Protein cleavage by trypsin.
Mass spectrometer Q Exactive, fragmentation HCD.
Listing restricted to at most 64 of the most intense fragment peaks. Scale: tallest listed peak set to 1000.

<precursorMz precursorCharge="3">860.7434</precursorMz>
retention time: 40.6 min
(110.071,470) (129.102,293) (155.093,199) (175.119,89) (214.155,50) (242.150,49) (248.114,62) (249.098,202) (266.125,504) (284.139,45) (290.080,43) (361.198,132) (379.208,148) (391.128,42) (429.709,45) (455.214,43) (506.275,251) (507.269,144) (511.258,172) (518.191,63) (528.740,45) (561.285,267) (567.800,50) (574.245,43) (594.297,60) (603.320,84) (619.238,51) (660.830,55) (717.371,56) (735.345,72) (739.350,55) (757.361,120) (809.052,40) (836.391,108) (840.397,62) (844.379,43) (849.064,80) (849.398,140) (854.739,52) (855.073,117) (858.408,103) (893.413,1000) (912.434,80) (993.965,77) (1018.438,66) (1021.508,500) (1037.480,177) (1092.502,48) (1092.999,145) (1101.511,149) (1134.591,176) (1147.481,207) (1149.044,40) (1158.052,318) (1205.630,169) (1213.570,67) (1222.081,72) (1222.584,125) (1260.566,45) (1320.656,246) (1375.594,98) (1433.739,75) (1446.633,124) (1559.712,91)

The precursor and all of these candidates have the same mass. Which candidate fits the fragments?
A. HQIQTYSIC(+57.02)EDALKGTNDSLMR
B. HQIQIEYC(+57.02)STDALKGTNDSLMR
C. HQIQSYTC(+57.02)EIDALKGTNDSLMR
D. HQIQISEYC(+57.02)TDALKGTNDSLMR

C
Matched b and y ions by option: 26 for A, 24 for B, 35 for C and 24 for D.

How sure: firm
Annotated peaks: imm. H (110.07), y1 (175.12), internal QI-CO (214.16), internal QI (242.15), b2-H2O (248.11), b2-NH3 (249.10), b2 (266.13), internal C(+57.02)E (290.08), b3-H2O (361.20), b3 (379.21), internal TC(+57.02)E (391.13), b7 2+ (429.71), y4 (506.28), b4 (507.27), y9 2+ (511.26), internal C(+57.02)EID (518.19), y10 2+ (567.80), b9 2+ (574.25), b5 (594.30), y11 2+ (603.32), y12 2+ (660.83), y13 2+ (717.37), y6 (735.35), b6-H2O (739.35), b6 (757.36), y7 (836.39), b7-H2O (840.40), precursor-H2O 3+ (854.74), precursor-NH3 3+ (855.07), b7 (858.41), y8 (893.41), y16 2+ (912.43), y17 2+ (993.97), b8 (1018.44), y9 (1021.51), y18 2+ (1037.48), y19-H2O 2+ (1092.50), y19-NH3 2+ (1093.00), y19 2+ (1101.51), y10 (1134.59), b9 (1147.48), y20-H2O 2+ (1149.04), y20 2+ (1158.05), y11 (1205.63), y21-NH3 2+ (1213.57), y21 2+ (1222.08), y21 2+ isotope (1222.58), b10 (1260.57), y12 (1320.66), b11 (1375.59), y13 (1433.74), b12 (1446.63), b13 (1559.71)